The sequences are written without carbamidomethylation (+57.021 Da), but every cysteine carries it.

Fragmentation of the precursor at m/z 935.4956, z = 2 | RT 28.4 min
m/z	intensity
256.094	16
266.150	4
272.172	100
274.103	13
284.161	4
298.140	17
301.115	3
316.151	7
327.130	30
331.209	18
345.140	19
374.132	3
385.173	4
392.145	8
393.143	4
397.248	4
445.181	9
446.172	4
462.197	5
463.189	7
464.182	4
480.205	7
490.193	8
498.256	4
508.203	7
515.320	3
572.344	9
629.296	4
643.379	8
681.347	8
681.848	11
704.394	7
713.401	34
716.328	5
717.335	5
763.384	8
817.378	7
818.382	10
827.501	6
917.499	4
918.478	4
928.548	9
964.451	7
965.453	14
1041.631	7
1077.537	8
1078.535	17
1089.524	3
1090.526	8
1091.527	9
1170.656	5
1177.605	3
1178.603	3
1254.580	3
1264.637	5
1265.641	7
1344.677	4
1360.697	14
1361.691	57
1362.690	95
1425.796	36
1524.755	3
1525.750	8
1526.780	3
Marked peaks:
y5 515.320
y6 572.344
y7 643.379
y9 827.501
y10 928.548
y11 1041.631
y15 1425.796
y15²⁺ 713.401
b3 316.151
y15-H2O²⁺ 704.394
b3-H2O 298.140
Best candidate: DSLEPGTELTLAAGPATVK (very high)
PTMs: none | Molecular formula: C81H136N20O30 | Precursor error: +1.9 ppm | Precursor neutral mass: 1868.977 Da
Further peaks fit a co-eluting peptide: DGTAYPSVLFTSGANDPR, 2+, precursor 934.45. Ions: y2 272.172, b3 274.103, b4 345.140, b5 508.203, y6 629.296, y7 716.328, y8 817.378, y9 964.451, y10 1077.537, y13 1360.697

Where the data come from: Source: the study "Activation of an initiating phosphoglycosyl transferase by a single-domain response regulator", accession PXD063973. Sample organism: Myxococcus xanthus DK 1622. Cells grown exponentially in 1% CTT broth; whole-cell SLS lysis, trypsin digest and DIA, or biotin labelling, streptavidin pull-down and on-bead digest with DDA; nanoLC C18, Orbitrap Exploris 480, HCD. Sample conditions: strain: DK1622 background; material: cells. Protease for the digest: trypsin. Data were collected with HCD fragmentation on Orbitrap Exploris 480.